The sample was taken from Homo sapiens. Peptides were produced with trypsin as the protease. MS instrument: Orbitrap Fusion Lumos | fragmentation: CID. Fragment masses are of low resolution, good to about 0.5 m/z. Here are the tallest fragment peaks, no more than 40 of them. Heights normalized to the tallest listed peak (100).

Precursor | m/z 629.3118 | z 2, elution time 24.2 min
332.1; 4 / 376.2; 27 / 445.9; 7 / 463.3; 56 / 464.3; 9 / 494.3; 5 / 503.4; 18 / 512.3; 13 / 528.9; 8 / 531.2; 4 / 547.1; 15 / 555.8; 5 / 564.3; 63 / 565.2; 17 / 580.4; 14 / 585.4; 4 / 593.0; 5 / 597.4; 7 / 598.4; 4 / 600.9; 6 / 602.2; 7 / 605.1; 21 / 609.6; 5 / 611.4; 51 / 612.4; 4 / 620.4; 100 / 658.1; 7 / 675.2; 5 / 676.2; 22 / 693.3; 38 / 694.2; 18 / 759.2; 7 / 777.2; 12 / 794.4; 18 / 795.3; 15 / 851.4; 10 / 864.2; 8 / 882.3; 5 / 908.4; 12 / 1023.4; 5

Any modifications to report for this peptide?
Yes, this peptide carries a TMT 6/10/11-plex tag on K10.

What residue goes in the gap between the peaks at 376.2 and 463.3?
Peak-to-peak difference 87.1; matches serine (S), residue mass 87.0.

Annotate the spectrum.
y1 +K(+229.16) 376.2
y2 +S 463.3
y3 +T 564.3
y4 +E 693.3
y5 +T 794.4
y6 +G 851.4
y7 +G 908.4
y8 +D 1023.4
y8++ 512.3
y9++ +S 555.8
b6 565.2
b9 +ETS 882.3
y8-H2O++ 503.4
b3-H2O 332.1
b7-H2O 676.2
b9-H2O 864.2
p-H2O++ 620.4
y2 13C 464.3

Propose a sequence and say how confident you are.
FSDGGTETSK(+229.16)
Estimated confidence: 99%

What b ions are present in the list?
b6 and b9.